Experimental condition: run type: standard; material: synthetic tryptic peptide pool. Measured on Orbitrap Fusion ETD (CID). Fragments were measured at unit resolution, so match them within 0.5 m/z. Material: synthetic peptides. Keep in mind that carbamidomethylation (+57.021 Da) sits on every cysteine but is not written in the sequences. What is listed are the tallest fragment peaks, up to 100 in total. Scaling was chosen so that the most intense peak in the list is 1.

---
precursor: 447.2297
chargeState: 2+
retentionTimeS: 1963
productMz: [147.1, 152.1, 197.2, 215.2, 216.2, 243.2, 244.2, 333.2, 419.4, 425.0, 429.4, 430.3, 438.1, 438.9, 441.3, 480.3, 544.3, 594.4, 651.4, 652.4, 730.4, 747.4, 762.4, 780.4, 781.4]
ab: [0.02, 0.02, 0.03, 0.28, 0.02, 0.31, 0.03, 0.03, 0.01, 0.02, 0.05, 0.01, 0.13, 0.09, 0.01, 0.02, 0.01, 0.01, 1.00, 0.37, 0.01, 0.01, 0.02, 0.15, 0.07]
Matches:
#1 LEGNFWK 99%
Modifications: none
Chemical formula: C43H60N10O11
Monoisotopic mass: 892.4443 Da
Explained intensity: 87%
Bonds covered: 5 of 6
Precursor neutral mass: 892.445 Da
Residues whose order the peaks leave open: G3-N4
Matched peaks: 651.4 (y5); 652.4 (y5+i); 243.2 (b2); 215.2 (a2); 780.4 (y6); 438.1 (precursor-H2O(2+)); 781.4 (y6+i); 333.2 (y2); 480.3 (y3); 762.4 (y6-H2O); 747.4 (b6)